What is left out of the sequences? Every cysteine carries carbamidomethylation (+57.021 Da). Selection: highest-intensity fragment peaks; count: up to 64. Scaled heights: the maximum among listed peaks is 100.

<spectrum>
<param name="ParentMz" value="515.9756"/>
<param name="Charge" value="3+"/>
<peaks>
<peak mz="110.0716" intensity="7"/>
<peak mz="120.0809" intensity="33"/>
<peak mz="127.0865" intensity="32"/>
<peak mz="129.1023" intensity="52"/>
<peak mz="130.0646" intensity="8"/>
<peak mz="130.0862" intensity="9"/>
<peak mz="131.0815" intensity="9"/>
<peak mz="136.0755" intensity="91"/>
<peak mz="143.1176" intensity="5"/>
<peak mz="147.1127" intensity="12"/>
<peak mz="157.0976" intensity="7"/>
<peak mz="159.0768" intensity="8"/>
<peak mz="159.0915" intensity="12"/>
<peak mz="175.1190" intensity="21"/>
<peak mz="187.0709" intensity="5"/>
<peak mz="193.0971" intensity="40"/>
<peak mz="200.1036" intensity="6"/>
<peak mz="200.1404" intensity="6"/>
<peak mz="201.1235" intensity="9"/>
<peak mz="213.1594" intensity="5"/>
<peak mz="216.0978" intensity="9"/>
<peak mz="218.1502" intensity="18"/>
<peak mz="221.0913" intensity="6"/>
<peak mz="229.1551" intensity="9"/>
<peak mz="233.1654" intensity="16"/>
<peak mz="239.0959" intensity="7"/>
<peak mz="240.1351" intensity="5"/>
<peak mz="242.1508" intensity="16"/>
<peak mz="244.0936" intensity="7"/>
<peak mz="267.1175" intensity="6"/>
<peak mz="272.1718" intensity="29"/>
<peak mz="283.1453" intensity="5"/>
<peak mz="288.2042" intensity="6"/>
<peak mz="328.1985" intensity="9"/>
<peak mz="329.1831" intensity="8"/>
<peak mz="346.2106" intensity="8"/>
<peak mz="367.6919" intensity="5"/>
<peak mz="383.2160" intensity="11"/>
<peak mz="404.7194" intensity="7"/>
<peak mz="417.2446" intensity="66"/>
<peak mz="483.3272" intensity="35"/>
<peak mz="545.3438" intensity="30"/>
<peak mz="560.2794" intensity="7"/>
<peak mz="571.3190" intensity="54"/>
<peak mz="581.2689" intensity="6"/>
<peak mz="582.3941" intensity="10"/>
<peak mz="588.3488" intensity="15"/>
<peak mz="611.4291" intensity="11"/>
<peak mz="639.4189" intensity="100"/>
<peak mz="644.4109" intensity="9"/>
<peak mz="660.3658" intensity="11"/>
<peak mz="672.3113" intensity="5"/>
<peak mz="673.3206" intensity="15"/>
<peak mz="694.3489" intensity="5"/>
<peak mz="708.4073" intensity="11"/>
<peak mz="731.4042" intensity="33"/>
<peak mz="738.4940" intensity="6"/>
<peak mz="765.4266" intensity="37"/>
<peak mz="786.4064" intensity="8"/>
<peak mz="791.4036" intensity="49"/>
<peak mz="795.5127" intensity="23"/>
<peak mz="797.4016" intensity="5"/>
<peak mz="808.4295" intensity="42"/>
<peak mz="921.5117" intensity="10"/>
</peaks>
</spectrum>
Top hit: KLQLVGVGYK[Carbamyl]AQAK
Confidence in the match: 90%
Elemental formula: C70H120N20O19; Matched intensity: 62%; Cleavages seen: 10 of 13; Taxon: Pseudomonas aeruginosa; Observed mass: 1544.905 Da
Ions assigned:
  147.1127 y(1) +K
  218.1502 y(2) +A
  346.2106 y(3) +Q
  417.2446 y(4) +A
  588.3488 y(5) +K[Carbamyl]
  808.4295 y(7) +GY
  404.7194 y(7)(2+)
  483.3272 b(4)
  582.3941 b(5) +V
  639.4189 b(6) +G
  738.4940 b(7) +V
  795.5127 b(8) +G
  129.1023 y(1)-H2O
  130.0862 y(1)-NH3
  200.1404 y(2)-H2O
  201.1235 y(2)-NH3
  328.1985 y(3)-H2O
  329.1831 y(3)-NH3
  571.3190 y(5)-NH3
  367.6919 y(6)-NH3(2+)
  791.4036 y(7)-NH3
  233.1654 b(4)-H2O(2+)
  157.0976 internal VG
  193.0971 internal GY-CO
  200.1036 internal AQ
  213.1594 internal LV
  221.0913 internal GY
  242.1508 internal LQ
  136.0755 Imm-Y

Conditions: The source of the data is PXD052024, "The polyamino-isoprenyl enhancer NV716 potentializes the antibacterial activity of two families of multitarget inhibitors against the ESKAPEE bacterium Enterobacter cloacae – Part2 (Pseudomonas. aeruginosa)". Sample: Pseudomonas aeruginosa BWHPSA046. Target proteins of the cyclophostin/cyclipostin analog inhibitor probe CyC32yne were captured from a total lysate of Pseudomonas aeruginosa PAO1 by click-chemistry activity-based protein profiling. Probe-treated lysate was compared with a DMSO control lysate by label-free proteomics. Conditions of this sample: strain: PAO1; material: total cell lysate; extract: streptavidin enrichment of desthiobiotin-clicked proteins. The peptides result from digestion with trypsin. Acquisition instrument: Q Exactive Plus. Where isotope peaks gave a fragment's charge, it was converted to its singly charged m/z.